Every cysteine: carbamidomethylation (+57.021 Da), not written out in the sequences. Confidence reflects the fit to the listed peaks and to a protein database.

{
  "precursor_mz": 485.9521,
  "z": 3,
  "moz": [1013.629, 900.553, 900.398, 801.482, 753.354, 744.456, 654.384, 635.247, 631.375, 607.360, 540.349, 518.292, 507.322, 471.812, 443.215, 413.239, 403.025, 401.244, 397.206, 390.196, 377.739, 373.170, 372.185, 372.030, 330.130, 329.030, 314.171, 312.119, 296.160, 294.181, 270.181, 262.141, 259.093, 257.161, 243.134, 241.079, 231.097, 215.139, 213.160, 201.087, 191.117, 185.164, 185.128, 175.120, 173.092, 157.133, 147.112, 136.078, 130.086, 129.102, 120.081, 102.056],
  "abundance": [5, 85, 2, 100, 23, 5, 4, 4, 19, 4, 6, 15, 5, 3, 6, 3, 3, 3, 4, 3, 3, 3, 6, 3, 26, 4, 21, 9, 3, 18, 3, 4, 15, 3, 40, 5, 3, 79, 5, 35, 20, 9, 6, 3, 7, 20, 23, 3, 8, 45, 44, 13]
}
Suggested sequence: IEEAIVGLLKQDK, 0.98
Modifications: none; Elemental formula: C65H114N16O21; Monoisotopic mass: 1454.8344 Da; Backbone bonds with an ion: 10 of 12; Taxon: Nitrososphaera viennensis; Observed mass: 1454.834 Da
Fragment matches:
102.056: immonium E
129.102: y1-H2O
130.086: y1-NH3
147.112: y1
157.133: internal AI-CO
173.092: internal EA-CO
185.128: internal AI
185.164: internal IV-CO
201.087: internal EA
213.160: internal IV
215.139: a2
231.097: internal EE-CO
241.079: internal EE-H2O
243.134: b2
257.161: internal KQ
259.093: internal EE
262.141: y2
270.181: internal IVG
296.160: internal EAI-H2O
312.119: internal EEA-H2O
314.171: internal EAI
330.130: internal EEA
372.185: y3-H2O
373.170: y3-NH3
390.196: y3
401.244: y7 2+
413.239: internal EAIV
443.215: b4
507.322: y9 2+
518.292: y4
607.360: y11 2+
631.375: y5
744.456: y6
801.482: y7
900.553: y8
1013.629: y9

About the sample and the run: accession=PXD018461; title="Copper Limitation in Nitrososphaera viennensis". The sample was sourced from Nitrososphaera viennensis EN76. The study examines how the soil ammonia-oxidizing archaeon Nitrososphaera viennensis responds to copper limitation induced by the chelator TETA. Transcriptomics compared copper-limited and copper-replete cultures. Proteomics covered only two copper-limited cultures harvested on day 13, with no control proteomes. Sample details: strain: EN76; material: cells; treatment: copper limitation (TETA chelator); time: 13 days; extract: TRIzol protein extract. Protease used: trypsin. Tandem mass spectra were obtained on Q Exactive Plus. Processing: isotope clusters collapsed and converted to charge 1; other peaks left as measured.